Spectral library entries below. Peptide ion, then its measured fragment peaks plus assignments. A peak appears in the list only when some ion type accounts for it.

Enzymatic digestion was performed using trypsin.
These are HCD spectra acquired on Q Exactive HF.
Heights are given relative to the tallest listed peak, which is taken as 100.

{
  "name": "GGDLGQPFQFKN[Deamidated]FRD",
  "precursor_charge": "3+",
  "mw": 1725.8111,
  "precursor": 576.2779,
  "peaks": [[120.081,14,"imm(F)"],[158.092,18,"internal GQ-CO"],[171.112,7,"internal LG"],[173.055,4,"internal GD"],[186.087,19,"internal GQ"],[201.123,25,"internal DL-CO"],[217.133,21,"internal PF-CO"],[229.117,6,"internal DL"],[230.076,63,"b3"],[245.128,13,"internal PF"],[276.134,7,"internal FQ"],[290.146,5,"y2"],[299.170,4,"internal LGQ"],[304.176,3,"internal FR"],[315.165,19,"a4"],[343.160,7,"b4"],[372.187,4,"a5"],[373.186,24,"internal QPF"],[400.181,6,"b5"],[437.213,94,"y3"],[469.229,8,"y7-H2O²⁺"],[469.721,7,"y7-NH3²⁺"],[478.233,5,"y7²⁺"],[520.254,4,"internal PFQF"],[551.768,13,"y8²⁺"],[552.236,33,"y4"],[591.784,5,"y9-NH3²⁺"],[600.294,100,"y9²⁺"],[648.349,4,"internal PFQFK"],[655.320,8,"y10-H2O²⁺"],[655.813,19,"y10-NH3²⁺"],[680.335,16,"y5"],[692.833,27,"y11²⁺"],[749.374,4,"y12²⁺"],[763.375,8,"internal PFQFKN[Deamidated]"],[827.403,24,"y6"],[938.434,5,"y7-NH3"],[955.460,20,"y7"],[1102.533,9,"y8"],[1199.582,29,"y9"]]
}
Posterior probability: 99%